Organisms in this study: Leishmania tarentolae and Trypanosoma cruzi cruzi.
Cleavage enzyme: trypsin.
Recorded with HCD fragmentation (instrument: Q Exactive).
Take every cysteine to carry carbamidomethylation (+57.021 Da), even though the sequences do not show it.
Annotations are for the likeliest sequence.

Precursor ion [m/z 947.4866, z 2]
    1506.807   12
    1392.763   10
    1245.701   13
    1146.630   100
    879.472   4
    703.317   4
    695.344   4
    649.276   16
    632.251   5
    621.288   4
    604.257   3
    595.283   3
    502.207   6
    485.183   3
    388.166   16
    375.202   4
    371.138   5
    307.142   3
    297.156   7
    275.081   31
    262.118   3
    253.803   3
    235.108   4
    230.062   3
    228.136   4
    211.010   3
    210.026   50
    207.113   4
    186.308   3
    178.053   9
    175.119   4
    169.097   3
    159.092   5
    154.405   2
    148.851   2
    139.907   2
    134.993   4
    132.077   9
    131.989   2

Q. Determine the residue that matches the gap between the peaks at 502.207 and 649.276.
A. The spacing of 147.069 matches phenylalanine (F), whose residue mass is 147.068.

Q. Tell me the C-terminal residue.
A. That is arginine (R).

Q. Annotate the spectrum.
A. [(175.119, "y1 +R"), (695.344, "y6"), (879.472, "y8 +AL"), (1146.630, "y11 +PGL"), (1245.701, "y12 +V"), (1392.763, "y13 +F"), (1506.807, "y14 +N"), (275.081, "b2 +NC"), (388.166, "b3 +L"), (502.207, "b4 +N"), (649.276, "b5 +F"), (371.138, "b3-17"), (485.183, "b4-17"), (632.251, "b5-17"), (228.136, "internal LN"), (262.118, "internal NF"), (375.202, "internal LNF")]

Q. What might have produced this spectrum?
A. NCLNFVPGLALFASQSR [very high]

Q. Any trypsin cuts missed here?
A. No missed cleavages.

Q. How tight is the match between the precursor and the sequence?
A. The theoretical m/z is 947.4856, which gives an error of +1.0 ppm.